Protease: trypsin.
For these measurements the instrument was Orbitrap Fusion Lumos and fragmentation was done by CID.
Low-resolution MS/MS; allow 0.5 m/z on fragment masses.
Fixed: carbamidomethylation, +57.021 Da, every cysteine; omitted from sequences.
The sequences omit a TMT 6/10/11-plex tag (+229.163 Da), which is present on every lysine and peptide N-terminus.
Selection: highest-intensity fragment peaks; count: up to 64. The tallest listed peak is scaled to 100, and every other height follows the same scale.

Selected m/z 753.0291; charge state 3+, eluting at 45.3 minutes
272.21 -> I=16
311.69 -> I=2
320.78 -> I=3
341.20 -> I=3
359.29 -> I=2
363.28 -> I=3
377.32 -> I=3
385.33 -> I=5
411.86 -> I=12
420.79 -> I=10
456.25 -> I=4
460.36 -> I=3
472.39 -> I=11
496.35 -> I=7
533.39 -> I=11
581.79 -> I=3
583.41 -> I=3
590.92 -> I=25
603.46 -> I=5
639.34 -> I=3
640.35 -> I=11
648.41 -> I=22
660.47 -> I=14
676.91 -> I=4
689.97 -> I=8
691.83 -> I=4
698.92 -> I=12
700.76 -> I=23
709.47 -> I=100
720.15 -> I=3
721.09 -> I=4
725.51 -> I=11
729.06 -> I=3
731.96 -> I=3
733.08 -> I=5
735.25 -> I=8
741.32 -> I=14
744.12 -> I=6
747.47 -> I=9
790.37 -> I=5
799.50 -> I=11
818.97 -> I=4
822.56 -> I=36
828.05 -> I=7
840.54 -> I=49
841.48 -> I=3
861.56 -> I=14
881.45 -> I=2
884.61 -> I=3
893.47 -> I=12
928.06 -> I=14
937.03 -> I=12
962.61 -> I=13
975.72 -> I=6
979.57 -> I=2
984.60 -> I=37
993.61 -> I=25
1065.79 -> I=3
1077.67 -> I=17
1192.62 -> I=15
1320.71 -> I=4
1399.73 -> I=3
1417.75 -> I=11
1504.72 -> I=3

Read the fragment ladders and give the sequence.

The precursor is at m/z 753.0291, its charge is 3+, and its neutral mass is 2256.065 Da.

The y ladder begins at 19.018 (water plus a proton) and is read from the C-terminus:
y2 272.21: +253.19 = a gap consistent with P + R
y3 385.33: +113.12 = L/I
y4 472.39: +87.06 = S
y5 603.46: +131.07 = M
y6 660.47: +57.01 = G
y7 747.47: +87.00 = S
y8 861.56: +114.09 = N
y9 962.61: +101.05 = T
y10 1077.67: +115.06 = D
y11 1192.62: +114.95 = D
y12 1320.71: +128.09 = Q
y13 1417.75: +97.04 = P
y14 1504.72: +86.97 = S
Mass difference, last y ion to MH+: 752.35 = a stretch that the mass alone does not identify

b series, N-terminal end first, starting from the mass of a proton (1.007):
b1 359.29: +358.28 = E with the terminal +229.16
b2 496.35: +137.06 = H
b3 583.41: +87.06 = S
b4 640.35: +56.94 = G
b6 840.54: +200.19 = a gap consistent with A + E, or L/I + S, or T + V
b8 1065.79: +225.25 = a gap consistent with P + Q

Between the cleavages of b 640.35 and y 1504.72, by the precursor mass: 113.01 = L/I

Result: EHSGLSPQDDTNSGMSL<gap 253.19>, incomplete where a mass is shown. Any L could be I.

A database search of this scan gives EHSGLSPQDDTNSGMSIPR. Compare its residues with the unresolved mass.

- PR: calculated 253.154, observed 253.19
Peptide mass: 2256.064 Da (calculated).

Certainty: 99%
Annotated peaks: 272.21: y2, 385.33: y3, 472.39: y4, 603.46: y5, 660.47: y6, 747.47: y7, 861.56: y8, 962.61: y9, 1077.67: y10, 1192.62: y11, 1320.71: y12, 1417.75: y13, 709.47: y13++, 1504.72: y14, 881.45: y17++, 359.29: b1, 496.35: b2, 583.41: b3, 640.35: b4, 320.78: b4++, 377.32: b5++, 840.54: b6, 420.79: b6++, 1065.79: b8, 533.39: b8++, 590.92: b9++, 648.41: b10++, 698.92: b11++, 799.50: b13++, 828.05: b14++, 893.47: b15++, 937.03: b16++, 993.61: b17++, 1399.73: y13-H2O, 744.12: y14-H2O++, 822.56: b6-H2O, 411.86: b6-H2O++, 689.97: b11-H2O++, 818.97: b14-H2O++, 884.61: b15-H2O++, 928.06: b16-H2O++, 984.60: b17-H2O++, 725.51: a5, 841.48: b6 isotope